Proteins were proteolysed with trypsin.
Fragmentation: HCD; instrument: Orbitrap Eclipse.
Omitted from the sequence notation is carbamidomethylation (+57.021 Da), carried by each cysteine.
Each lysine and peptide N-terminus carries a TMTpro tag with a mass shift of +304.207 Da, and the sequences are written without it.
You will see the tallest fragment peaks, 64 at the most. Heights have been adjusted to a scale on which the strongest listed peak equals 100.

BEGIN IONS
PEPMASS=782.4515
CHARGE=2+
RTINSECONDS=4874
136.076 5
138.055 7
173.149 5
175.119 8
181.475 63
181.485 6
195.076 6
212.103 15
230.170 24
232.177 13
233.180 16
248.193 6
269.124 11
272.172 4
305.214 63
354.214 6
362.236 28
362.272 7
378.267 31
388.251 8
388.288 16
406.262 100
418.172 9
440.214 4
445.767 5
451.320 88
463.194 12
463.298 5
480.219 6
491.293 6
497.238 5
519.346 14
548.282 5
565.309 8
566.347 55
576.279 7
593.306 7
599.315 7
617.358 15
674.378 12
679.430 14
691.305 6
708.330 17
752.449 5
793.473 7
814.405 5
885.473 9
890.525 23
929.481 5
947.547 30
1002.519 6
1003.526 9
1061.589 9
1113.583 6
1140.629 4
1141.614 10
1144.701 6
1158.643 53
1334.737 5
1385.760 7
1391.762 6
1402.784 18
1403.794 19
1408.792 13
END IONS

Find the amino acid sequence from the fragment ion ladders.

Since the precursor at m/z 782.4515 has charge 2+, its neutral mass is 1562.888 Da.

y ladder, starting at 19.018 for water plus a proton, read from the C-terminus:
y1 451.320: +432.302 = K(+304.21)
y2 566.347: +115.027 = D
y3 679.430: +113.083 = L/I
y4 793.473: +114.043 = N
y5 890.525: +97.052 = P
y6 947.547: +57.022 = G
y7 1061.589: +114.042 = N
y8 1158.643: +97.054 = P
Gap between the last y ion and the whole peptide (MH+): 405.25 = T with the terminal +304.21

With a proton (1.007) as the starting point, the b ladder from the N-terminus reads:
b1 406.262: +405.255 = T with the terminal +304.21
b3 617.358: +211.096 = perhaps N + P (order unknown)
b4 674.378: +57.020 = G
b6 885.473: +211.095 = perhaps N + P (order unknown)
b8 1113.583: +228.110 = perhaps D + L/I, or E + V, or M + P (order unknown)
From the last b ion to the whole peptide (MH+ - H2O): 432.30 = K(+304.21)

Sequence matched: TPNGPNIDK (theoretical mass 1562.891 Da). Telling L from I takes more than these masses.

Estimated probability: 99%
Assignments: 212.103 is int. PN, 269.124 is int. PNG, 305.214 is intact tag, 378.267 is a1, 406.262 is b1, 440.214 is int. PNID, 445.767 is y5++, 451.320 is y1, 480.219 is int. PNGPN, 566.347 is y2, 593.306 is int. PNGPNI, 617.358 is b3, 674.378 is b4, 679.430 is y3, 793.473 is y4, 885.473 is b6, 890.525 is y5, 947.547 is y6, 1061.589 is y7, 1113.583 is b8, 1140.629 is y8-H2O, 1141.614 is y8-NH3, 1158.643 is y8